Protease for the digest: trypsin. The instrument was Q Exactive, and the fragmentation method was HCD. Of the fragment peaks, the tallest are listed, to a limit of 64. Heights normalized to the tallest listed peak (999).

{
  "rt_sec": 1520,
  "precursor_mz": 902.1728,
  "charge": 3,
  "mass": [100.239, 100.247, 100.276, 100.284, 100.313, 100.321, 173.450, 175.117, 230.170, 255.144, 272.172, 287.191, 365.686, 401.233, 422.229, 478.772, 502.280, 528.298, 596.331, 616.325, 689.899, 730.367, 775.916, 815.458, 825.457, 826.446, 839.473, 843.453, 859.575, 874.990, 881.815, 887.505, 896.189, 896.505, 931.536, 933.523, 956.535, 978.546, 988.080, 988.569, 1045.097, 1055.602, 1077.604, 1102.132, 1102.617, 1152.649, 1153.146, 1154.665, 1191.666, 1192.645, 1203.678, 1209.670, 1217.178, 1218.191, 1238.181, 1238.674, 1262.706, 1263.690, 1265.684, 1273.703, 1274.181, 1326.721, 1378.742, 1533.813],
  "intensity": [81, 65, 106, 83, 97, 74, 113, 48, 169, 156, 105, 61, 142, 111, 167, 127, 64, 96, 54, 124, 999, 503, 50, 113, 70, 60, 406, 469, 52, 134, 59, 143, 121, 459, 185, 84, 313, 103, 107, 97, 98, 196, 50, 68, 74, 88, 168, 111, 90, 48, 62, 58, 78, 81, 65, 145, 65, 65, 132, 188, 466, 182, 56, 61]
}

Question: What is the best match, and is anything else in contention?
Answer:
- (tmt)-GNTNNIIVVGDVANVRPTIQQPR - 99%

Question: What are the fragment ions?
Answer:
mz,ion
175.117,y1
272.172,y2
839.473,y7
689.899,y12²⁺
775.916,y14²⁺
825.457,y15²⁺
874.990,y16²⁺
931.536,y17²⁺
988.080,y18²⁺
1045.097,y19²⁺
1102.132,y20²⁺
1152.649,y21²⁺
1209.670,y22²⁺
287.191,b1
401.233,b2
502.280,b3
616.325,b4
730.367,b5
843.453,b6
956.535,b7
1055.602,b8
1154.665,b9
1326.721,b11
933.523,b16²⁺
1153.146,b20²⁺
1217.178,b21²⁺
1265.684,b22²⁺
255.144,y2-NH3
978.546,y8-NH3
1077.604,y9-NH3
1191.666,y10-NH3
596.331,y10-NH3²⁺
1262.706,y11-NH3
1533.813,y14-NH3
815.458,a6
896.505,precursor-NH3³⁺
230.170,intact tag

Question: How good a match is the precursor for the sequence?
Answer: From the calculated m/z, 902.1734, an error of -0.6 ppm follows.

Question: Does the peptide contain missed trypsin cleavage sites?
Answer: There are none.